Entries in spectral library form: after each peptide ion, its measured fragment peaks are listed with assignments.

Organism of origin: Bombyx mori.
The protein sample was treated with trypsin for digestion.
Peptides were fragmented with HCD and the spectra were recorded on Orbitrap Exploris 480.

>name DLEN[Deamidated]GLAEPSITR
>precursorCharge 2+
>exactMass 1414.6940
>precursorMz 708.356
157.1341=5 <int. LA-CO>
167.0811=3
175.1193=11 <y1>
183.1128=3
185.1295=3 <int. LA>
201.0865=3 <int. AE>
201.1239=89 <a2>
227.0676=5 <int. EN[Deamidated]-H2O>
228.2980=3
229.1190=37 <b2>
232.1417=6
242.1508=3 <int. GLA>
243.1353=4 <int. LE>
245.0768=4 <int. EN[Deamidated]>
258.1455=2
269.1873=5
276.1683=7 <y2>
284.0890=5 <int. EN[Deamidated]G-H2O>
286.1406=7 <int. N[Deamidated]GL>
288.0831=3
297.1817=4
302.0991=7 <int. EN[Deamidated]G>
340.1498=2 <b3-H2O>
351.1675=4
357.1786=3 <int. N[Deamidated]GLA>
358.1608=10 <b3>
369.1794=8
370.1683=2
387.1888=3
397.1727=5
399.1171=2
401.1694=5
415.1820=2 <int. LEN[Deamidated]G>
426.2239=3
427.1922=2
443.1777=3
444.2204=10
468.2115=3
473.1922=2 <b4>
483.2437=2
485.1930=2
512.1998=5 <b5-H2O>
530.2092=10 <b5>
541.2546=3
555.3338=2
556.3127=5 <y5-NH3>
557.3038=3
573.3373=91 <y5>
597.2768=2
601.2509=2
615.2983=4 <a6>
643.2960=3 <b6>
670.3956=7
684.3730=5 <y6-H2O>
702.3795=38 <y6>
769.4567=3
773.4174=100 <y7>
886.5035=16 <y8>
943.5228=38 <y9>
1041.5222=2 <y10-NH3>
1058.5497=46 <y10>
1091.5122=2
1169.5868=6 <y11-H2O>
1187.5914=17 <y11>
$$$$
Certainty: confident

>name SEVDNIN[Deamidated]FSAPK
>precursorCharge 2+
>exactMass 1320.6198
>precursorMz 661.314
144.0661=7
147.0445=10
147.1132=15 <y1>
154.0502=9
157.1339=6
169.0980=4 <int. AP>
171.0768=14
175.1194=16
183.1128=3
185.1290=6
185.1643=4
187.1090=4 <int. VD-CO>
187.1446=9
189.0875=76 <a2>
199.0728=5 <b2-H2O>
200.1402=6 <int. NI-CO>
201.1237=8
202.0820=4 <int. DN-CO>
215.1035=6 <int. VD>
215.1400=4
217.0824=100 <b2>
226.1559=8 <y2-H2O>
228.1352=4 <int. NI>
230.0775=7 <int. DN>
235.1083=3 <int. FS>
244.0981=6
244.1661=51 <y2>
298.1393=4 <b3-H2O>
312.1580=5
315.2048=13 <y3>
316.1524=5 <b3>
329.1465=7 <int. VDN>
342.1777=5
343.1641=4 <int. DNI>
345.2145=8
359.2054=11
402.2388=13 <y4>
430.2425=15
431.1830=3 <b4>
458.1896=5 <int. EVDN>
493.1122=4
500.2017=4
513.2815=10
528.2002=3 <b5-NH3>
549.3055=15 <y5>
577.2783=11
584.3171=16
644.3131=10
648.3142=16
658.3090=3 <b6>
664.3321=32 <y6>
697.4067=7
761.4032=5
777.4173=14 <y7>
811.4461=5
817.4056=4
875.4421=4
890.4538=4
891.4598=18 <y8>
925.4777=5
989.4656=4 <y9-NH3>
1006.4867=42 <y9>
1062.5356=5
1105.5562=22 <y10>
$$$$
Certainty: fairly confident